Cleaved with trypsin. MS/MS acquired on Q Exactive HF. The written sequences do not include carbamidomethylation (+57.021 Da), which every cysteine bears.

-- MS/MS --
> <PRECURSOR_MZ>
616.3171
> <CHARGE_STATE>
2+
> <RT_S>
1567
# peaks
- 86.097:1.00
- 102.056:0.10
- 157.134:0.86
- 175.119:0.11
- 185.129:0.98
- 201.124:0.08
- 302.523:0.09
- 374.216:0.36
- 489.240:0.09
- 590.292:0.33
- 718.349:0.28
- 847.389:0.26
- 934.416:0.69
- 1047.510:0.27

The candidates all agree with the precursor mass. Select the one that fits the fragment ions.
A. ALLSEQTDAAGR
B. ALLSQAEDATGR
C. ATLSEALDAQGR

A = ALLSEQTDAAGR. Per candidate, the matched b and y ions number 9 for A, 5 for B and 1 for C.

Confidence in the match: very strong
What each peak is:
  86.097 imm(L/I)
  185.129 b2
  157.134 a2
  934.416 y9
  374.216 y4
  590.292 y6
  718.349 y7
  1047.510 y10
  847.389 y8
  175.119 y1
  102.056 imm(E)
  489.240 y5
  201.124 int(LS)